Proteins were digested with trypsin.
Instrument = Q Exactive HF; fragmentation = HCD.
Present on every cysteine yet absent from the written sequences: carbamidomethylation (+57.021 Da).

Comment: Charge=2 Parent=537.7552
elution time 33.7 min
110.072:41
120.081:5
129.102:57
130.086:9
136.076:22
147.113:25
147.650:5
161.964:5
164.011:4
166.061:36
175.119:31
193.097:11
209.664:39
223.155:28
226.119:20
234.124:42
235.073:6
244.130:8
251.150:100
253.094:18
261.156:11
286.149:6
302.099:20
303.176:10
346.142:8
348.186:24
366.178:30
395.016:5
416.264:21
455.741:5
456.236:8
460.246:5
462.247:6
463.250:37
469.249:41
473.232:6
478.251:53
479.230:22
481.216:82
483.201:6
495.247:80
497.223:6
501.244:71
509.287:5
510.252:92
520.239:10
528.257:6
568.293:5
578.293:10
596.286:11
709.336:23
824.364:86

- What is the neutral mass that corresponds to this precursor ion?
  That works out to 1073.496 Da: (m/z − 1.00728) × 2.

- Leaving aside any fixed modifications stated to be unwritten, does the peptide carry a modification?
  None to report.

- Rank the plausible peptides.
  LHDMVMSNK
Confidence in the match: 99%
Close rivals: n/a

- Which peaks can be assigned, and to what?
  b_2: 251.15
y_7: 824.36
y_8^2: 481.22
y_1-H2O: 129.10
imm(H): 110.07
b_3: 366.18
a_2: 223.16
y_1: 147.11
y_3: 348.19
y_6: 709.34
y_4: 479.23
b_5: 596.29
y_2: 261.16
y_5: 578.29
y_1-NH3: 130.09
y_2-NH3: 244.13
internal DMV: 346.14
b_4: 497.22
internal HDMV: 483.20
a_5: 568.29

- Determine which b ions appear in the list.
  b2, b3, b4 and b5.

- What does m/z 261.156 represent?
  You are looking at y_2 at m/z 261.156, which corresponds to the last 2 residues (NK), charge 1+.